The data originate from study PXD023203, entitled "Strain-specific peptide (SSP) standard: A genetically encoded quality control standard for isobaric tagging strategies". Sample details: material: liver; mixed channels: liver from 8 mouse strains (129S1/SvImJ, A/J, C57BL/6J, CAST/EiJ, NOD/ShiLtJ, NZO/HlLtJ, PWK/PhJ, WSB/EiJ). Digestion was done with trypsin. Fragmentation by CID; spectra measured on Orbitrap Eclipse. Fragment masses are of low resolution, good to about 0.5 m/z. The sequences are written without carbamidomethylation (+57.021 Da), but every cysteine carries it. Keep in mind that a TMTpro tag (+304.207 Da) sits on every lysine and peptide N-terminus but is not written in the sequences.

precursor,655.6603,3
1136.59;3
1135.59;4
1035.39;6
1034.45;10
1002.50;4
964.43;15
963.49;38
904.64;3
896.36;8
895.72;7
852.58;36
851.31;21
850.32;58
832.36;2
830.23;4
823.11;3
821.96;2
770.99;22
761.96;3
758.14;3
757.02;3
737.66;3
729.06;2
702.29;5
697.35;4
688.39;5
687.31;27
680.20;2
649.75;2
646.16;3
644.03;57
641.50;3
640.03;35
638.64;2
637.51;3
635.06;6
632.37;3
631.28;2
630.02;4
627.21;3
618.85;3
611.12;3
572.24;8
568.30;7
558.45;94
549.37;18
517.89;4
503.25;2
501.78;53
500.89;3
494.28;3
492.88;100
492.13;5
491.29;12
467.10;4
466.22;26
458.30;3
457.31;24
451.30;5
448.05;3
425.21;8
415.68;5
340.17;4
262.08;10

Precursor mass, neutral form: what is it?
1963.959 Da. Working: subtract the proton mass 1.00728 from the m/z, then multiply by 3.

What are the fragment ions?
b8-H2O^2: 492.88
b9^2: 558.45
y6: 850.32
b8^2: 501.78
y7: 963.49
b13^2: 852.58
b10^2: 640.03
y5: 687.31
b7^2: 466.22
b7-H2O^2: 457.31
b12^2: 770.99
y6 M+1: 851.31
b9-H2O^2: 549.37
y7 M+1: 964.43
b2: 491.29
y8: 1034.45
y2: 262.08
b14^2: 896.36
y4: 572.24
y3: 425.21
y9^2: 568.30
y8 M+1: 1035.39
b5: 702.29
b2 M+1: 492.13
y9: 1135.59
b8: 1002.50
y8^2: 517.89
b11^2: 697.35
y9 M+1: 1136.59
y10^2: 632.37
y6-H2O: 832.36

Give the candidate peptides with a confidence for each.
1. GEPGGQTALYDFYSR (0.99)

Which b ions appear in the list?
b2, b5, b7, b8, b9, b10, b11, b12, b13 and b14.

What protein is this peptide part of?
Phenazine biosynthesis-like domain-containing protein 2 (Pbld2, Q9CXN7), residues 202 to 216.